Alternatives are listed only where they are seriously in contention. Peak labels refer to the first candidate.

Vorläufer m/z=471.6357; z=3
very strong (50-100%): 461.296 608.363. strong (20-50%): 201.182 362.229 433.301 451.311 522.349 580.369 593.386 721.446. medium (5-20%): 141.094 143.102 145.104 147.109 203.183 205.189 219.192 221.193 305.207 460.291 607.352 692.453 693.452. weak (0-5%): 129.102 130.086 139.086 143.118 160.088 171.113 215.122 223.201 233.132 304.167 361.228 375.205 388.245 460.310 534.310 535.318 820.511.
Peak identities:
- 451.31: y1
- 522.35: y2
- 593.39: y3
- 692.45: y4
- 362.23: b1
- 461.30: b2
- 608.36: b3
- 721.45: b4
- 820.51: b5
- 433.30: a2
- 580.37: a3
- 693.45: a4
- 143.12: internal VA-CO
- 171.11: internal VA
- 305.21: intact tag
Suggested sequence: (itraq8)-GVFIVAAK(itraq8)
Match probability: 0.99
Modified residues: an iTRAQ 8-plex tag on the N-terminus and an iTRAQ 8-plex tag on K8
Precursor error: -11.3 ppm
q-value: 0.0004
Organism: Mus musculus
Observed mass: 1411.885 Da

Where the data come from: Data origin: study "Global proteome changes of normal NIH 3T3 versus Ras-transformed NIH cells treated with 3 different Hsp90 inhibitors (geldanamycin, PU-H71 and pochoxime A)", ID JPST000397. The sample was sourced from Mus musculus. Sample conditions: material: cultured fibroblast cells; time: 24 h treatment; medium: DMEM with 10% fetal bovine serum; mixed in run: normal NIH-3T3 and Ras-transformed NIH-3T3 cells treated with vehicle (DMSO), geldanamycin, PU-H71 or pochoxime A. Protein digestion was performed with trypsin. Spectra were acquired on TripleTOF 5600.